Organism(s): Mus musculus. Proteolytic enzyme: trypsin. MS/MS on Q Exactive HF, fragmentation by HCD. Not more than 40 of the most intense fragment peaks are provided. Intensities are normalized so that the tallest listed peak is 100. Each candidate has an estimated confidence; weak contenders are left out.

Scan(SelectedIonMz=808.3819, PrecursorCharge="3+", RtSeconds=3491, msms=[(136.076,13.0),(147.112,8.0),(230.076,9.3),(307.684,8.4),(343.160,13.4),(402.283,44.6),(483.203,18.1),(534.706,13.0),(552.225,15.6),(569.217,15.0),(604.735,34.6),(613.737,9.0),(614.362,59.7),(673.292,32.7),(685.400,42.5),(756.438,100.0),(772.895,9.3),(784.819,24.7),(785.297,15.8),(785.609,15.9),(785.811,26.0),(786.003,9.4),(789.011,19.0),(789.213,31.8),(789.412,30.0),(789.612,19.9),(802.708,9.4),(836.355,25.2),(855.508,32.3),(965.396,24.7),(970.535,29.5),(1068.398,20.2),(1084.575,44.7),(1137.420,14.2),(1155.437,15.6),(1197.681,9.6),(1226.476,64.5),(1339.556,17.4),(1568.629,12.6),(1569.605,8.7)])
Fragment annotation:
- y1 +K, 147.112
- y3 +VR, 402.283
- y5 +PD, 614.362
- y5++, 307.684
- y6 +A, 685.400
- y7 +A, 756.438
- y8 +V, 855.508
- y9 +D, 970.535
- y10 +N, 1084.575
- b6, 673.292
- b7 +Y, 836.355
- b8 +E, 965.396
- b8++, 483.203
- b9 +C, 1068.398
- b9++, 534.706
- b10 +S, 1155.437
- b11 +A, 1226.476
- b11++, 613.737
- b12 +L, 1339.556
- b14 +ND, 1568.629
- b14++, 784.819
- b10-H2O, 1137.420
- b10-H2O++, 569.217
- b11-H2O++, 604.735
- p-NH3+++, 802.708
- int ND, 230.076
- int LND, 343.160
- immonium Y, 136.076
Proposed peptide: RDQSGEYECSALNDVAAPDVRK
Estimated confidence: 0.99
Modifications: none | Chemical formula: C99H159N31O38S | Explained intensity: 78% | Cleavages seen: 14 of 21 | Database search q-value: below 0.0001 | Protein: Opioid binding protein/cell adhesion molecule-like (Opcml, G5E8G3) | Protein positions: 194-215 | Taxon: Mus musculus | Neutral mass: 2422.124 Da | Order not fixed by the main ion series: R1-E6, P18-D19, V20-R21